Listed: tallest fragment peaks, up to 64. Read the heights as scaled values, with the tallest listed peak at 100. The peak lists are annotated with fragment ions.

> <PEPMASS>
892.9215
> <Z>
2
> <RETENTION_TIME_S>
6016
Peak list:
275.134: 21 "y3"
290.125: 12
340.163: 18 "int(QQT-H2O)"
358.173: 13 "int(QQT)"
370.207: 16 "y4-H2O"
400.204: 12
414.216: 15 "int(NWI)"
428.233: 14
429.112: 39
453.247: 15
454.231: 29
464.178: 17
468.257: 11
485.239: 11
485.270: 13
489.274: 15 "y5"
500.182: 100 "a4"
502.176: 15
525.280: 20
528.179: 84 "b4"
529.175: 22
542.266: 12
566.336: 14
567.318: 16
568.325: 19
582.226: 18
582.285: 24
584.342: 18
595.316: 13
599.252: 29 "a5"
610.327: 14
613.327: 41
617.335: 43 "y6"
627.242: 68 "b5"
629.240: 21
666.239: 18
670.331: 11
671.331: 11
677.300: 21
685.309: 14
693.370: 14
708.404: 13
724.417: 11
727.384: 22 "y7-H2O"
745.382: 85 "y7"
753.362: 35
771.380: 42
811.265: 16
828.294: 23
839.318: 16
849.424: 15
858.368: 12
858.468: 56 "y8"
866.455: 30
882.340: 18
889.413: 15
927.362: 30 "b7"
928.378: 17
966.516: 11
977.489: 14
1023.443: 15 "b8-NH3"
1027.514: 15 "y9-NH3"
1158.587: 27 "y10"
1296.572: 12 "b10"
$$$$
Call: VC(triox)NYVNWIQQTIAAN
Assignment confidence: probable, 85%
Modifications: trioxidation on C2; Elemental formula: C77H117N21O26S; Mass error: +4.8 ppm; Bond coverage: 7 of 14; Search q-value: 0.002; Source protein: Trypsin (P00761); Protein positions: 217-231; Precursor neutral mass: 1783.828 Da

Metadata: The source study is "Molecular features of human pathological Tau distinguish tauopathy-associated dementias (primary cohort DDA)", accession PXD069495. The origin of the sample is Homo sapiens. Sample conditions: material: cerebral cortex; clinical group: Alzheimer disease; extract: sarkosyl-insoluble fraction. Proteolysis: trypsin. The mass spectrometer used for acquisition was timsTOF Pro.